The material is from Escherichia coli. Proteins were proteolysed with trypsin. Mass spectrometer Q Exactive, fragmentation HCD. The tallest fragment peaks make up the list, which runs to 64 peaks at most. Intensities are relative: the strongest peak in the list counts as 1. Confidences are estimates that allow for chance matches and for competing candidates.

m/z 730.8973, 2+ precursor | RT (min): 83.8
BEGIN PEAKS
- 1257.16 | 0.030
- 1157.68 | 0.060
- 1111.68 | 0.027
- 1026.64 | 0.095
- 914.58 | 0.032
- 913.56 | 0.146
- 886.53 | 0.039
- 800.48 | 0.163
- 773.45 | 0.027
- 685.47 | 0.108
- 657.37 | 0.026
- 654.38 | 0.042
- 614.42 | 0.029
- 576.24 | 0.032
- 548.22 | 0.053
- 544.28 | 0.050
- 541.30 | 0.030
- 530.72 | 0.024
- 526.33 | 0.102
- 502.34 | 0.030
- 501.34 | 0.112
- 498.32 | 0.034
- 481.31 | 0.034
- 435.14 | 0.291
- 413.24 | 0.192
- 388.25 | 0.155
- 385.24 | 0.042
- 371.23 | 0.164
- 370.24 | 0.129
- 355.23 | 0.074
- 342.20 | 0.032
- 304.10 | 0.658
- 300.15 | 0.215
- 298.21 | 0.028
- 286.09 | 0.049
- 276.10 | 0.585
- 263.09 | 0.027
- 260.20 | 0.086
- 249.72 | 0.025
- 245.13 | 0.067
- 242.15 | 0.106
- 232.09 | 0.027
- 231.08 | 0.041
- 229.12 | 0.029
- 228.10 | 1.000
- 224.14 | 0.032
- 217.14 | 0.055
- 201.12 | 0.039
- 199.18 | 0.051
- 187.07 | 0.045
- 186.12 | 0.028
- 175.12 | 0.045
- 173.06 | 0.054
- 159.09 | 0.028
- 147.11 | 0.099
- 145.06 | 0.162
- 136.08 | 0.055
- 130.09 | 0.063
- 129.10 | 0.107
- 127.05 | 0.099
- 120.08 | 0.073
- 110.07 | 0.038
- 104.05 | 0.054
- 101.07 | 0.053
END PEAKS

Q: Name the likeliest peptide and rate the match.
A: (cam)-DMMLLDALIQLK
ID confidence: high

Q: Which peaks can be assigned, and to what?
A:
| m/z | ion |
|---|---|
| 147.11 | y1 |
| 260.20 | y2 |
| 388.25 | y3 |
| 501.34 | y4 |
| 614.42 | y5 |
| 685.47 | y6 |
| 800.48 | y7 |
| 913.56 | y8 |
| 1026.64 | y9 |
| 1157.68 | y10 |
| 173.06 | b1 |
| 304.10 | b2 |
| 435.14 | b3 |
| 548.22 | b4 |
| 129.10 | y1-H2O |
| 130.09 | y1-NH3 |
| 370.24 | y3-H2O |
| 371.23 | y3-NH3 |
| 286.09 | b2-H2O |
| 145.06 | a1 |
| 276.10 | a2 |
| 187.07 | internal-DA |
| 201.12 | internal-LD-CO |
| 217.14 | internal-ML-CO |
| 229.12 | internal-LD |
| 242.15 | internal-IQ |
| 245.13 | internal-ML |
| 263.09 | internal-MM |
| 298.21 | internal-ALI |
| 300.15 | internal-LDA |
| 342.20 | internal-LLD |
| 355.23 | internal-LIQ |
| 413.24 | internal-LLDA |
| 101.07 | imm(Q) |
| 104.05 | imm(M) |

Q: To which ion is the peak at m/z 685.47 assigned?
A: The peak at m/z 685.47 is y6: the last 6 residues (ALIQLK), charge 1+.

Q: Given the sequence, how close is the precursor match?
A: From the calculated m/z, 730.8962, an error of +1.5 ppm follows.

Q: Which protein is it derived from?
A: Succinate dehydrogenase iron-sulfur subunit (sdhB, P07014), residues 32 to 43.

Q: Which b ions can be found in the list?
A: b1, b2, b3 and b4.